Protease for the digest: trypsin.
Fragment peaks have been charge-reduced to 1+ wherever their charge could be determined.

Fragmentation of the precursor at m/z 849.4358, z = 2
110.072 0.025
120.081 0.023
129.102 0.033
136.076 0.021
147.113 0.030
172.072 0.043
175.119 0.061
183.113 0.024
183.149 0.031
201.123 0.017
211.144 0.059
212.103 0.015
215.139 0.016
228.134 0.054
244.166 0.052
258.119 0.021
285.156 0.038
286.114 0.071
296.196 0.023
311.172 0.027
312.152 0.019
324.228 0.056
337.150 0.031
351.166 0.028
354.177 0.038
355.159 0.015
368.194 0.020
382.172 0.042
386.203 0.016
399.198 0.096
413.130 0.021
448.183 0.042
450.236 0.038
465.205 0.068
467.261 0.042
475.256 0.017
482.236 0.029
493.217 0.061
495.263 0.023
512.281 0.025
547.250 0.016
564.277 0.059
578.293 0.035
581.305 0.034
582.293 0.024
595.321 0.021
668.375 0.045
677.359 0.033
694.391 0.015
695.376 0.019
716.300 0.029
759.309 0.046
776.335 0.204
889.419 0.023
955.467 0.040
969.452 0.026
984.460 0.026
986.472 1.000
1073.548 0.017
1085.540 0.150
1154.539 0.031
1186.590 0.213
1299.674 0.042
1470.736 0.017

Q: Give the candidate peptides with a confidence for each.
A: INGNLTVPLPGEASC(cam)R (prob. 99%)

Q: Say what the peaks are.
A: int NG (172.072) | y1 (175.119) | int TV-H2O (183.113) | int PL-CO (183.149) | int TV (201.123) | int PL (211.144) | int LT (215.139) | b2 (228.134) | b3 (285.156) | int NGN (286.114) | int PGEA (355.159) | b4-NH3 (382.172) | int GNLT (386.203) | b4 (399.198) | y4 (493.217) | b5 (512.281) | b6-H2O (595.321) | b7-H2O (694.391) | b7-NH3 (695.376) | y7-NH3 (759.309) | y7 (776.335) | y8 (889.419) | y9-NH3 (969.452) | y9 (986.472) | y10 (1085.540) | y11 (1186.590) | y12 (1299.674) | y14 (1470.736)

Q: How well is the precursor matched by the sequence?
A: Compared with the calculated m/z (849.4356), the error amounts to +0.2 ppm.

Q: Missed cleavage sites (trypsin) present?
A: None were missed.

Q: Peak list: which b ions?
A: b2, b3, b4 and b5.

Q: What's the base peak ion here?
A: The peak at m/z 986.472 is assigned to y9, which represents the last 9 residues (PLPGEASCR), charge 1+.